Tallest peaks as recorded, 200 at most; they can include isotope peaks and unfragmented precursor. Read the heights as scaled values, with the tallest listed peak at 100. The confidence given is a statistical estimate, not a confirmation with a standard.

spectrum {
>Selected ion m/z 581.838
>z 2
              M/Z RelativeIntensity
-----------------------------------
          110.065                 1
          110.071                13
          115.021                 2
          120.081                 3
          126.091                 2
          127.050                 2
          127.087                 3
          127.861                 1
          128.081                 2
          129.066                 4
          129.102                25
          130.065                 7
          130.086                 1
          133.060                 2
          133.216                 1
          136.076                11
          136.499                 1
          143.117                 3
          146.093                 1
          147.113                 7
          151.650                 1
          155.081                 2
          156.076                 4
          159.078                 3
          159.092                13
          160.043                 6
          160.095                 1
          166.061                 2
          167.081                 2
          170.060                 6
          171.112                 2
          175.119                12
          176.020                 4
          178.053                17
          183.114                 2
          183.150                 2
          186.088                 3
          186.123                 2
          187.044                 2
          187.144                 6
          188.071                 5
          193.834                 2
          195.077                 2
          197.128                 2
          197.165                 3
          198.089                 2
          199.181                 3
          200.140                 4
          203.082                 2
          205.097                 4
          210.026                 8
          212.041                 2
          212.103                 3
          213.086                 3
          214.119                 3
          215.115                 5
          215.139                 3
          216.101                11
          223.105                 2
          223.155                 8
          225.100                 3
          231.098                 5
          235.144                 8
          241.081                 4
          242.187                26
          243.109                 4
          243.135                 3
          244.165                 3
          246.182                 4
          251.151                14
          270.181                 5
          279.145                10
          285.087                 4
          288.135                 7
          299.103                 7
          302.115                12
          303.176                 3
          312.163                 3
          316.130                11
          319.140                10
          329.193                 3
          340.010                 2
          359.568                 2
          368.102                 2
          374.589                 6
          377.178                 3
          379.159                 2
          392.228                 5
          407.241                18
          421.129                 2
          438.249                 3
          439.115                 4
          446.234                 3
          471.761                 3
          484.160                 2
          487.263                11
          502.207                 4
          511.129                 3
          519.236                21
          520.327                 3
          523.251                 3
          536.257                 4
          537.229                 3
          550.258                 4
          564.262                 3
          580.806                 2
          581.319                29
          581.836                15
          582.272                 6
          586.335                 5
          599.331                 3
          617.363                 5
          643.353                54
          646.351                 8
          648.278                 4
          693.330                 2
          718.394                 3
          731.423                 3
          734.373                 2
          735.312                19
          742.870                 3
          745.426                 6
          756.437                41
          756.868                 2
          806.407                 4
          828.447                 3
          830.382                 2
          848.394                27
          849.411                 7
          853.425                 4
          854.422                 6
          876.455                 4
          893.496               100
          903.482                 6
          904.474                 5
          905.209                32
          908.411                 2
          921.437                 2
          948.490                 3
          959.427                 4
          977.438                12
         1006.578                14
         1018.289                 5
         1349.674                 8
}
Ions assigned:
- y1, 175.119
- y3, 329.193
- y5, 487.263
- y6, 586.335
- y7, 643.353
- y8, 756.437
- y9, 893.496
- y10, 1006.578
- b2, 270.181
- b3, 407.241
- b4, 520.327
- y2-NH3, 215.115
- y3-NH3, 312.163
- y9-H2O²⁺, 438.249
- a1, 129.102
- a2, 242.187
- p²⁺, 581.836
- int. GVG, 214.119
- H immonium, 110.071
Possible peptides: {"(+57.02)-VIHLGVGTPGR": "90%"}
Calculated monoisotopic mass: 1161.6618 Da; Intensity explained: 36%; Backbone bonds with an ion: 8 of 10; Protein match: Protein CMSS1 (Cmss1, Q9CZT6); Location: 202-212; Precursor neutral mass: 1161.661 Da; Order taken from the database: G7-T8, P9-G10

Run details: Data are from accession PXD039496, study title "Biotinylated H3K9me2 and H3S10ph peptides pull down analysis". In terms of species, the sample is from Mus musculus. Mouse spermatogonial stem cells were differentiated in vitro for 48 h by co-culture with testicular somatic cells, and lysates were used for pull-down with biotinylated histone H3 peptides. Unmodified H3, H3K9me2 and H3S10ph peptide baits (three replicates each) were compared to identify modification-specific binding proteins. Recorded for this sample: strain: EGFP-SSC cell line; material: spermatogonial stem cell lysate; treatment: H3S10ph peptide bait; time: 48 h differentiation co-culture; extract: biotin-streptavidin peptide pull-down, on-bead digest. Proteolysis: trypsin. Data acquired on Orbitrap Fusion Lumos. Note that fragments of known charge are reported as if singly charged.